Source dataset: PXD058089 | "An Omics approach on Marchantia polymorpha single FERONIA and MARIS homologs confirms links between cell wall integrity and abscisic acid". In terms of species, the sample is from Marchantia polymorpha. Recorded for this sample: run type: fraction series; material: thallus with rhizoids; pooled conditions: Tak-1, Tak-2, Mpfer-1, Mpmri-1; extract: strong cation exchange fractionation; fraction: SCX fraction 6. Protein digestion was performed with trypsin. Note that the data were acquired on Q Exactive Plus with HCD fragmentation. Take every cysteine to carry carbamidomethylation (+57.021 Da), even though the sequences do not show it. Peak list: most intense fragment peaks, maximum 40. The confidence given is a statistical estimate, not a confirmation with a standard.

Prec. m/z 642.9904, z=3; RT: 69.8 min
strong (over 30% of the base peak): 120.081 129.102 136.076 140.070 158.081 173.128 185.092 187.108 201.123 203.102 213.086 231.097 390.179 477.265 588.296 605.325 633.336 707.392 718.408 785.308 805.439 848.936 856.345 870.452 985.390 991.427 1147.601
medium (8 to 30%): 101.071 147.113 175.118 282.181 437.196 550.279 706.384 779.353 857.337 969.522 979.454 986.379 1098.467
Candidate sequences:
1. ETPAMHINDLSLQGTTAK, probable
Modifications: none
Monoisotopic mass: 1925.9517 Da
Precursor mass error: -1.2 ppm
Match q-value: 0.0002
From protein: Ribonuclease (AXG93_1027s1120, A0A176W327)
Residues: 564-581
Species: Marchantia polymorpha
Observed mass: 1925.949 Da
Residues the ladder does not order: E1-T2, P3-I7, N8-L10, G14-A17
Ion assignments:
* 147.113 = y1+
* 477.265 = y5+
* 605.325 = y6+
* 718.408 = y7+
* 805.439 = y8+
* 1147.601 = y11+
* 848.936 = y16++
* 231.097 = b2+
* 129.102 = y1-H2O+
* 201.123 = y2-NH3+
* 588.296 = y6-NH3+
* 213.086 = b2-H2O+
* 991.427 = b9-H2O+
* 203.102 = a2+
* 437.196 = PAMH internal
* 550.279 = PAMHI internal
* 101.071 = imm Q